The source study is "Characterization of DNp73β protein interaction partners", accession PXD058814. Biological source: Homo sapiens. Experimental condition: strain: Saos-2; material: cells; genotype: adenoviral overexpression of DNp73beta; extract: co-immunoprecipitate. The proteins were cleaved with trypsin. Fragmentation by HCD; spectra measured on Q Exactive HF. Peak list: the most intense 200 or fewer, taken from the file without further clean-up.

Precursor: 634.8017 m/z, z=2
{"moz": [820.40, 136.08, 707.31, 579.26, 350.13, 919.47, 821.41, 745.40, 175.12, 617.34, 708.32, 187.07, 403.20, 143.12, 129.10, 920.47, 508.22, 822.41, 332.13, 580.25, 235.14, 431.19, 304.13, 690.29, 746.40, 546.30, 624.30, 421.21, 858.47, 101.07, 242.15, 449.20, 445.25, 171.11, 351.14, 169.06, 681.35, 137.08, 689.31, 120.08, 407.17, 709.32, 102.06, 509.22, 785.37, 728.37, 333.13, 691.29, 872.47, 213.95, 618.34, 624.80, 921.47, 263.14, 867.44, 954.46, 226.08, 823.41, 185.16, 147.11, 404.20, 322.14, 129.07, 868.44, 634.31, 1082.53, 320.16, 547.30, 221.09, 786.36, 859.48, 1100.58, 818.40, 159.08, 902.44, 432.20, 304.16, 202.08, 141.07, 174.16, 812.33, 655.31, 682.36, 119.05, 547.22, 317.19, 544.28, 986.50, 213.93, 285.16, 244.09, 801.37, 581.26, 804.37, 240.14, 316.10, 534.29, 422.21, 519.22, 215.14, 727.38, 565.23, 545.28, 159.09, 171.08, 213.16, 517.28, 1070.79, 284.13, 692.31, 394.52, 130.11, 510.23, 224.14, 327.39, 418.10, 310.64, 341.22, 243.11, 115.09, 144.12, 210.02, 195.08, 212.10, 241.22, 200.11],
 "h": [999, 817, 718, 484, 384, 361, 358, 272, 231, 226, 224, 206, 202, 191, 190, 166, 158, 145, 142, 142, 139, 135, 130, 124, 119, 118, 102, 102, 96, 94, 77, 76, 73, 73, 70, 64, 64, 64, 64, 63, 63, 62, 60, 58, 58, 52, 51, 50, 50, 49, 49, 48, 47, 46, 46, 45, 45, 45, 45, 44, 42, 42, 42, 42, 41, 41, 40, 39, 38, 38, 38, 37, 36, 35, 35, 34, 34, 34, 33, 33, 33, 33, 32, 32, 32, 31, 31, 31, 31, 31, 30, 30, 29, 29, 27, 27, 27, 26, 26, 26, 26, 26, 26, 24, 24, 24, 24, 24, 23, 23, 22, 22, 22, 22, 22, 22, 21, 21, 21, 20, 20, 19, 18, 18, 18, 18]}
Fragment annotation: y1 +R 175.12 | y2 +E 304.16 | y3 +C 407.17 | y4 +T 508.22 | y5 +A 579.26 | y6 +Q 707.31 | y7 +L 820.40 | y8 +V 919.47 | y9 +Y 1082.53 | b2 +EG 187.07 | b3 +Y 350.13 | b4 +V 449.20 | y6-H2O 689.31 | y6-NH3 690.29 | y8-NH3 902.44 | b2-H2O 169.06 | b3-H2O 332.13 | b4-H2O 431.19 | b5-H2O 544.28 | a1 102.06 | a2 159.08 | a3 322.14 | a4 421.21 | VL-CO internal 185.16 | VL internal 213.16 | GY internal 221.09 | YV-CO internal 235.14 | LQ internal 242.15 | YV internal 263.14 | GYV internal 320.16 | VLQ internal 341.22 | immonium Q 101.07 | immonium Y 136.08 | immonium Y isotope 137.08 | b3-H2O isotope 333.13 | b3 isotope 351.14 | a4 isotope 422.21 | b4-H2O isotope 432.20 | y4 isotope 509.22 | y4 2nd isotope 510.23 | y6-NH3 isotope 691.29 | y6 isotope 708.32 | y6 2nd isotope 709.32 | y7 isotope 821.41 | y7 2nd isotope 822.41 | y7 3rd isotope 823.41 | y8 isotope 920.47 | y8 2nd isotope 921.47
Peptide: EGYVLQATCER
Posterior probability: 0.99
Mods: none | Molecular formula: C53H85N15O19S | Protein: Myosin phosphatase Rho-interacting protein (MPRIP, Q6WCQ1) | Location: 716-726 | Taxon: Homo sapiens | Order not shown by the fragments: E1-G2